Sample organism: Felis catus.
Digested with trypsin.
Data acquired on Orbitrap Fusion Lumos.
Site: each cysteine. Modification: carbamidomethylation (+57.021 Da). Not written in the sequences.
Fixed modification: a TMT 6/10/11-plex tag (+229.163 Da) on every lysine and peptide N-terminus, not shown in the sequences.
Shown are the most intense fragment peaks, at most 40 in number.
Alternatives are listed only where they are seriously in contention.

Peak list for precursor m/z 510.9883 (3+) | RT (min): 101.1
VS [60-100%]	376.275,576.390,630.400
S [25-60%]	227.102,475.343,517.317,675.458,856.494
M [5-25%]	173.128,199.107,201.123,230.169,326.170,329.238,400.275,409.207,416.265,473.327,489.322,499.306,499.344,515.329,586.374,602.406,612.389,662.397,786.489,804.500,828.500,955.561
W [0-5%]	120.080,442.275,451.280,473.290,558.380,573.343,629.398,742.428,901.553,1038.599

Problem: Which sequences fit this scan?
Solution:
#1 VSTLPEVTVK (confidence 0.99)

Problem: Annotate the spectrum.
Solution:
173.128,int(VT-CO)
199.107,int(PE-CO)
201.123,int(VT)
227.102,int(PE)
230.169,tag ion
326.170,int(PEV)
329.238,b1
376.275,y1
416.265,b2
442.275,y6-H2O^2
451.280,y6^2
475.343,y2
489.322,a3
499.306,b3-H2O
517.317,b3
558.380,y3-H2O
576.390,y3
602.406,a4
612.389,b4-H2O
630.400,b4
675.458,y4
786.489,y5-H2O
804.500,y5
828.500,a6
856.494,b6
901.553,y6
955.561,b7
1038.599,b8-H2O

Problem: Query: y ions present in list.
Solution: y1, y2, y3, y4, y5 and y6.

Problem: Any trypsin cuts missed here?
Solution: No site was missed.

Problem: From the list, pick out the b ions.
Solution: b1, b2, b3, b4, b6 and b7.